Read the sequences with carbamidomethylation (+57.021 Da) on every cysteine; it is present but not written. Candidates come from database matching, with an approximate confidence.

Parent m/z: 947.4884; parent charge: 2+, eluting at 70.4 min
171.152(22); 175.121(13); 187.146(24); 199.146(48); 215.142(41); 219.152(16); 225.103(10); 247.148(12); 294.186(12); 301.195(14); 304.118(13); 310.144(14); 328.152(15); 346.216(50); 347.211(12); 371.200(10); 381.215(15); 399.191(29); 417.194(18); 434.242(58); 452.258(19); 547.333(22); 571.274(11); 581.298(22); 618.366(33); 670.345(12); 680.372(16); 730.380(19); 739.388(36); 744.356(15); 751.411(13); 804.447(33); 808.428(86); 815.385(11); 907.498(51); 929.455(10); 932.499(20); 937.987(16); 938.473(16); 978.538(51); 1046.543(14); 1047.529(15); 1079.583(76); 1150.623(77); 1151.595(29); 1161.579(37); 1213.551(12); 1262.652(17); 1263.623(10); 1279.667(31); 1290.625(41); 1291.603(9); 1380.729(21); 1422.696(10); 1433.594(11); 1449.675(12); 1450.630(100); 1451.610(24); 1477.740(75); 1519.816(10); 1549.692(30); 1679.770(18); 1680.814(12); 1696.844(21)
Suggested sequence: ITSDPTEATAVGAVEASFK
Assignment confidence: secure
Modifications: none
Calculated monoisotopic mass: 1892.9367 Da
Precursor mass error: +13.5 ppm
Explained intensity: 48%
Protein's organism: Homo sapiens
Neutral mass: 1892.962 Da
Residues whose order the peaks leave open: I1-T2, S3-D4, F18-K19
Explained peaks:
187.146	a2
215.142	b2
294.186	y2
304.118	internal TSD
310.144	internal PTE-H2O
328.152	internal PTE
381.215	y3
399.191	b4-H2O
434.242	y4-H2O
452.258	y4
581.298	y5
680.372	y6
730.380	y15-H2O^2
739.388	y15^2
744.356	b7
751.411	y7
808.428	y8
815.385	b8
907.498	y9
938.473	precursor-H2O^2
978.538	y10
1079.583	y11
1150.623	y12
1262.652	y13-NH3
1279.667	y13
1380.729	y14

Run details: Sample from Homo sapiens. Recorded for this sample: strain: HK-2; material: cells; treatment: sodium oxalate. Digestion was done with trypsin. Fragmentation was carried out by HCD, with Q Exactive as the instrument.